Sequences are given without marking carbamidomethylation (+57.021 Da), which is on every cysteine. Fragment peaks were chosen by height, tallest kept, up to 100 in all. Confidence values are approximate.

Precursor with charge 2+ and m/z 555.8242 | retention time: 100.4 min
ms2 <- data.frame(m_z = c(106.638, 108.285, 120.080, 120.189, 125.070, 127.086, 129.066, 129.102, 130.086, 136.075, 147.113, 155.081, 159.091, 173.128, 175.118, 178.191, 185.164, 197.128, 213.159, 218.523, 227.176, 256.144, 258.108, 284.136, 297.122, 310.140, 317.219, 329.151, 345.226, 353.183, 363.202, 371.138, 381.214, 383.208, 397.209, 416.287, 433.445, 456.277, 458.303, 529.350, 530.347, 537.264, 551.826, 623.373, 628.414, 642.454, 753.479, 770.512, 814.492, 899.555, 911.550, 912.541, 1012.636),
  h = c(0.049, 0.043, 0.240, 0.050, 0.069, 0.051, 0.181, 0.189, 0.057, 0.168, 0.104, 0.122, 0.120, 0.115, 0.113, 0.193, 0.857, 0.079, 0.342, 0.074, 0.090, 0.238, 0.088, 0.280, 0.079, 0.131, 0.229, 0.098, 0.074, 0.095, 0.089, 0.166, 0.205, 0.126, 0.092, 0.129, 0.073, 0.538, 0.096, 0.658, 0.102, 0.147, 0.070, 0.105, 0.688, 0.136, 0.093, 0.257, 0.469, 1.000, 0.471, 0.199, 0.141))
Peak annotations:
| m/z | ion |
|---|---|
| 175.118 | y1+ +R |
| 345.226 | y3+ +VA |
| 458.303 | y4+ +L |
| 529.350 | y5+ +A |
| 628.414 | y6+ +V |
| 814.492 | y7+ +W |
| 911.550 | y8+ +P |
| 456.277 | y8++ |
| 129.066 | b2+ +GA |
| 383.208 | PWV internal |
| 159.091 | immonium W |
Proposed peptide: GAAPWVALVAR, 0.99
Elemental formula: C52H83N15O12 | Error: -0.6 ppm | Backbone bonds with an ion: 8 of 10 | Source protein: E3 ubiquitin-protein ligase RNF149 (RNF149, Q8NC42) | Taxon: Homo sapiens | Precursor neutral mass: 1109.634 Da

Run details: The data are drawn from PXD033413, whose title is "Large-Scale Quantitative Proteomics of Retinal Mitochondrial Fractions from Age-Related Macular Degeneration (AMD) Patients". Sample organism: Homo sapiens. The peptides come from proteins digested with trypsin. Instrument | Orbitrap Fusion Lumos.